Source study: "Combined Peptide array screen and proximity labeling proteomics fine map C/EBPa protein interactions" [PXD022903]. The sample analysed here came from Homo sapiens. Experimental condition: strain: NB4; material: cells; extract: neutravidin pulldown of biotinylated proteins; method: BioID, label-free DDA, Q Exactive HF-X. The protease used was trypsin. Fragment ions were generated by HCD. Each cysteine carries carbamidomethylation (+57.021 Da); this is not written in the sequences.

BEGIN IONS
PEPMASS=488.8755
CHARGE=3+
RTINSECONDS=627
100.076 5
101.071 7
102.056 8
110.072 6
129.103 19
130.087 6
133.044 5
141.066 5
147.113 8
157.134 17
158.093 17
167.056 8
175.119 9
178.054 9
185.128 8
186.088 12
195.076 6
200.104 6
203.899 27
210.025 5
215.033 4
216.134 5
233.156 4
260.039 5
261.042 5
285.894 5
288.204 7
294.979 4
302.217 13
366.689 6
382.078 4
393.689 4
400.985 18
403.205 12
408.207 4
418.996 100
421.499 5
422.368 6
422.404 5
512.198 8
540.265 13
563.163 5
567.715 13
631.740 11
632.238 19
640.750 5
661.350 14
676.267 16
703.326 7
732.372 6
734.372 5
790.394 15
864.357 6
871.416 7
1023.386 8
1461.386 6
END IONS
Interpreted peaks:
y1 +R: 175.12
y3 +NN: 403.21
y4 +H: 540.27
y5 +Y: 703.33
y7 +CC: 1023.39
y7++: 512.20
y9++ +QE: 640.75
y10++ +A: 676.27
b2 +LA: 185.13
y1-NH3: 158.09
y8-H2O++: 567.72
y9-H2O++: 631.74
y9-NH3++: 632.24
a2: 157.13
immonium Q: 101.07
immonium E: 102.06
immonium H: 110.07
immonium C(cam): 133.04
Candidate peptides: {"LAQECCYHNNR": 0.99}
Elemental formula: C58H89N21O20S2
Calculated monoisotopic mass: 1463.6034 Da
Precursor mass error: +0.9 ppm
Backbone bonds with an ion: 7 of 10
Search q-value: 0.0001
From protein: Integrator complex subunit 7 (INTS7, Q9NVH2)
Protein positions: 347-357
Taxon: Homo sapiens
Stretches of unproven order: Q3-E4